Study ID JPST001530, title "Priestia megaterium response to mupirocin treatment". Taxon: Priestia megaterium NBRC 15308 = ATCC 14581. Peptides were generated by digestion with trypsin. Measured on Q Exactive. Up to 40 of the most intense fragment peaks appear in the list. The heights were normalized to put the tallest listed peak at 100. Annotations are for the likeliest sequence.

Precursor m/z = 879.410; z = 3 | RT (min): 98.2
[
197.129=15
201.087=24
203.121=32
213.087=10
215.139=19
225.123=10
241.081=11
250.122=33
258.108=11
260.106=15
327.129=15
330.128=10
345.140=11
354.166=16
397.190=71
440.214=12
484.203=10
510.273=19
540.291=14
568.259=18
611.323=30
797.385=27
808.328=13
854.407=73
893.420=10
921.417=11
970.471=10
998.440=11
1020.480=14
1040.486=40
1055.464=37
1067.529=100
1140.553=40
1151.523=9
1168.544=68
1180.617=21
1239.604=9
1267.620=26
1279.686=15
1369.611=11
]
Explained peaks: 250.122 -> y2 | 397.190 -> y3 | 510.273 -> y4 | 611.323 -> y5 | 797.385 -> y7 | 854.407 -> y8 | 1040.486 -> y9 | 1369.611 -> y12 | 998.440 -> b8 | 1055.464 -> b9 | 1168.544 -> b10 | 1267.620 -> b11 | 1151.523 -> b10-NH3 | 203.121 -> a2 | 1140.553 -> a10 | 197.129 -> int(TI-H2O) | 201.087 -> int(AE) | 215.139 -> int(TI) | 258.108 -> int(QE) | 260.106 -> int(MQ) | 330.128 -> int(AEE) | 345.140 -> int(GGET)
Candidates, best first:
#1 VMQELMEHGLVAEEWGGETIFCK [very high]
Elemental formula: C116H178N28O36S3; Calculated mass: 2635.2121 Da; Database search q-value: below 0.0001; Protein: Translation initiation factor IF-2 (infB, A0A0B6AWK9); Position in protein: 245-267